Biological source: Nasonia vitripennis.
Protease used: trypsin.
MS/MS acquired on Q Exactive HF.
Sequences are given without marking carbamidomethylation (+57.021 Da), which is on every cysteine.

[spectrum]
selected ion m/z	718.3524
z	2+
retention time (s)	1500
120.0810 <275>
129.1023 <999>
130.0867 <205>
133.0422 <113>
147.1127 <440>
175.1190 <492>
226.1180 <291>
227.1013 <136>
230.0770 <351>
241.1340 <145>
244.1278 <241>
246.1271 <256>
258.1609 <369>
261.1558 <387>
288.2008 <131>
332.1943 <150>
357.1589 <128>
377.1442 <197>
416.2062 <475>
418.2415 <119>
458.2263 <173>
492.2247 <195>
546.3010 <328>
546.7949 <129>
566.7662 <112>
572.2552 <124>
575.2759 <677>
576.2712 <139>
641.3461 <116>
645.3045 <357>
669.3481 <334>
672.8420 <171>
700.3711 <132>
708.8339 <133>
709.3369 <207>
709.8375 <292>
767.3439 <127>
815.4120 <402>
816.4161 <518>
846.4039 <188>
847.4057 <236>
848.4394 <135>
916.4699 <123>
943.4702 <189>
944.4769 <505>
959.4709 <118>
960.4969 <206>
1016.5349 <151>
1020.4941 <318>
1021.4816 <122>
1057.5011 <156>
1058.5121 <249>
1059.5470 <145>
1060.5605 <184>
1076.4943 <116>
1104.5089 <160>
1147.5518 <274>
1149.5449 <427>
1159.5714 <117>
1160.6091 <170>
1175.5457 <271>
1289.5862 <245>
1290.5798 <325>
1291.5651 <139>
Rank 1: VCRPGVFQCANK (99%)
Modifications: only the fixed ones | Formula: C60H98N20O17S2 | Precursor mass error: +2.9 ppm | Explained intensity: 48% | Cleavages seen: 7 of 11 | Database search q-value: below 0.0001 | Residues whose order the peaks leave open: V1-R3, P4-V6
Matched peaks: 129.1023 -> y1-18, 816.4161 -> b7, 944.4769 -> b8, 416.2062 -> b3, 147.1127 -> y1, 261.1558 -> y2, 645.3045 -> b11^2, 669.3481 -> b6, 1290.5798 -> b11 iso1, 1020.4941 -> y9, 709.8375 -> precursor-17^2, 120.0810 -> immonium F, 1147.5518 -> a10, 1175.5457 -> b10, 1289.5862 -> b11, 244.1278 -> y2-17, 709.3369 -> precursor-18^2, 130.0867 -> y1-17, 492.2247 -> y4, 1104.5089 -> b9, 332.1943 -> y3, 767.3439 -> y6, 1159.5714 -> y10-17, 133.0422 -> immonium C(cam)